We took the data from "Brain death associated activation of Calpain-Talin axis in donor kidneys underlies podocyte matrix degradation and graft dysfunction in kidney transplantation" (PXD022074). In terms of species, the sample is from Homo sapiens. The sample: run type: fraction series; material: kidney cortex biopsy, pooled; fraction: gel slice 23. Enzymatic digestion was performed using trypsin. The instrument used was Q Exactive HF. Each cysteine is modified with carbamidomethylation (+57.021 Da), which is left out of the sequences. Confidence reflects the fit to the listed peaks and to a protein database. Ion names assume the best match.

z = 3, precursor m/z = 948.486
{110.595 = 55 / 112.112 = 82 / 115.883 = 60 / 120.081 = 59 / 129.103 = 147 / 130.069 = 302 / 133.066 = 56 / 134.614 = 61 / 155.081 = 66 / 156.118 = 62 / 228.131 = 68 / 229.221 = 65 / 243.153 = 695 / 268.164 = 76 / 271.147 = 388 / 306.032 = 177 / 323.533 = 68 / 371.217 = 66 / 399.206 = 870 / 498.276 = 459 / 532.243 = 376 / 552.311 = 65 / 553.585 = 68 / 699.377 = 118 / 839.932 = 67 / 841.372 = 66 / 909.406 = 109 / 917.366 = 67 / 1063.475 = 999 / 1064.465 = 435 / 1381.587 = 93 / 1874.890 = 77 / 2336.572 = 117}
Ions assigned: 909.406 y7, 1063.475 y9 +PG, 532.243 y9++, 271.147 b2 +[+26.0157]-IM, 399.206 b3 +Q, 498.276 b4 +V, 129.103 y1-H2O, 112.112 a1, 243.153 a2, 155.081 internal-PG, 268.164 internal-LPG, 552.311 internal-PGLLGN, 120.081 imm(F)
Peptide: [+26.0157]-IMQVVDEKLPGLLGNFPGPFEEEMK (tentative)